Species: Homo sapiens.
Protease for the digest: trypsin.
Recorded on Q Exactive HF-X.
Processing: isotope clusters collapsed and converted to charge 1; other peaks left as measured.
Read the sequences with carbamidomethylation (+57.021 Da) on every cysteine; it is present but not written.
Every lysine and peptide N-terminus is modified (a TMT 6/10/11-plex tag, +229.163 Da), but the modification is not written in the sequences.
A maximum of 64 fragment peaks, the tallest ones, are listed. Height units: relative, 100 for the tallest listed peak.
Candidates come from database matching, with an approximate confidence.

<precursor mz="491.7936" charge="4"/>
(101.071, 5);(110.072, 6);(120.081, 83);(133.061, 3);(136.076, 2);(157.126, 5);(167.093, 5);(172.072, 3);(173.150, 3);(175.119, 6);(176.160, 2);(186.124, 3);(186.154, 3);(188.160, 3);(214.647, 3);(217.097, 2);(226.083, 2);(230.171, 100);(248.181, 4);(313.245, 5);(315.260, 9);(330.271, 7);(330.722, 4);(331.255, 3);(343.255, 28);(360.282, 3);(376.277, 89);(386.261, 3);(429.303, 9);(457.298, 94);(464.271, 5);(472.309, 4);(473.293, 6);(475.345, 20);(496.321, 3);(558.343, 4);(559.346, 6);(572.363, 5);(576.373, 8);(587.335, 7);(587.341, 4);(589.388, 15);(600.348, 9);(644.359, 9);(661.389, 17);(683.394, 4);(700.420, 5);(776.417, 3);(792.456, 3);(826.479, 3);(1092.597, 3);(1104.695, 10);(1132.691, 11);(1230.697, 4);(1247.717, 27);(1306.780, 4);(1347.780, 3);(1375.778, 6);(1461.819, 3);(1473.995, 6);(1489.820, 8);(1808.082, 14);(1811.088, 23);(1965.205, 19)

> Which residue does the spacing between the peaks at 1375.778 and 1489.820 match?
Difference 114.042, in line with asparagine (N) (residue mass 114.043).

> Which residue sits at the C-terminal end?
Lysine, i.e. K.

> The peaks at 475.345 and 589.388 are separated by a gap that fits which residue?
gap=114.043; residue=asparagine (N); residue mass=114.043

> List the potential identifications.
LNFGNKDQNVK, firm

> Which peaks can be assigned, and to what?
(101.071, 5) [immonium Q];(110.072, 6) [none];(120.081, 83) [immonium F];(133.061, 3) [none];(136.076, 2) [none];(157.126, 5) [none];(167.093, 5) [none];(172.072, 3) [int GN];(173.150, 3) [none];(175.119, 6) [none];(176.160, 2) [none];(186.124, 3) [none];(186.154, 3) [none];(188.160, 3) [none];(214.647, 3) [none];(217.097, 2) [none];(226.083, 2) [none];(230.171, 100) [intact tag];(248.181, 4) [none];(313.245, 5) [none];(315.260, 9) [a1+];(330.271, 7) [none];(330.722, 4) [none];(331.255, 3) [none];(343.255, 28) [b1+];(360.282, 3) [none];(376.277, 89) [y1+];(386.261, 3) [none];(429.303, 9) [a2+];(457.298, 94) [b2+];(464.271, 5) [none];(472.309, 4) [int NK];(473.293, 6) [int KD];(475.345, 20) [y2+];(496.321, 3) [none];(558.343, 4) [none];(559.346, 6) [none];(572.363, 5) [y3-NH3+];(576.373, 8) [a3+];(587.335, 7) [int NKD];(587.341, 4) [b3-NH3+];(589.388, 15) [y3+];(600.348, 9) [none];(644.359, 9) [b4-NH3+];(661.389, 17) [b4+];(683.394, 4) [none];(700.420, 5) [y4-NH3+];(776.417, 3) [none];(792.456, 3) [none];(826.479, 3) [none];(1092.597, 3) [none];(1104.695, 10) [a6+];(1132.691, 11) [b6+];(1230.697, 4) [b7-NH3+];(1247.717, 27) [b7+];(1306.780, 4) [none];(1347.780, 3) [a8+];(1375.778, 6) [b8+];(1461.819, 3) [a9+];(1473.995, 6) [none];(1489.820, 8) [b9+];(1808.082, 14) [none];(1811.088, 23) [none];(1965.205, 19) [none]